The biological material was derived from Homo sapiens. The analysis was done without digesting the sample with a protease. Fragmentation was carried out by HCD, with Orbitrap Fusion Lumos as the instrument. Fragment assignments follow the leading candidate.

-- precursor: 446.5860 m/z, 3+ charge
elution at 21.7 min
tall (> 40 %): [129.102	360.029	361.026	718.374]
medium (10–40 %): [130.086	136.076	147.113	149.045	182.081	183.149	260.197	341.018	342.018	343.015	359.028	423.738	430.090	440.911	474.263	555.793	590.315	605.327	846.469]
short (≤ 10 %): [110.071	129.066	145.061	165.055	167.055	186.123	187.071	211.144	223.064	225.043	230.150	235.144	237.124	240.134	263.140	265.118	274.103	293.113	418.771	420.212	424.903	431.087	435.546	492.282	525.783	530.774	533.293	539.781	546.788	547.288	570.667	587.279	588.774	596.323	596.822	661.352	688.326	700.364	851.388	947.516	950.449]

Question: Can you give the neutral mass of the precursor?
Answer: 1336.736 Da. Working: subtract the proton mass 1.00728 from the m/z, then multiply by 3.

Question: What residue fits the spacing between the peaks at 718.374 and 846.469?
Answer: The gap is 128.095, which matches lysine (K), residue mass 128.095.

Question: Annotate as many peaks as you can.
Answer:
m/z 147.113: y(1)+ +K
m/z 260.197: y(2)+ +L
m/z 533.293: y(5)+ +SGE
m/z 590.315: y(6)+ +G
m/z 661.352: y(7)+ +A
m/z 718.374: y(8)+ +G
m/z 846.469: y(9)+ +K
m/z 423.738: y(9)++
m/z 947.516: y(10)+ +T
m/z 474.263: y(10)++
m/z 555.793: y(11)++ +Y
m/z 605.327: y(12)++ +V
m/z 492.282: b(4)+
m/z 539.781: b(11)++
m/z 596.323: b(12)++ +L
m/z 129.102: y(1)-H2O+
m/z 130.086: y(1)-NH3+
m/z 700.364: y(8)-H2O+
m/z 546.788: y(11)-H2O++
m/z 211.144: b(2)-NH3+
m/z 530.774: b(11)-H2O++
m/z 440.911: prec-NH3+++
m/z 274.103: SGE internal
m/z 136.076: imm(Y)
m/z 547.288: y(11)-H2O++ 13C
m/z 596.822: b(12)++ 13C

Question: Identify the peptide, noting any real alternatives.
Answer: {"KVYTKGAGSGELK": "high"}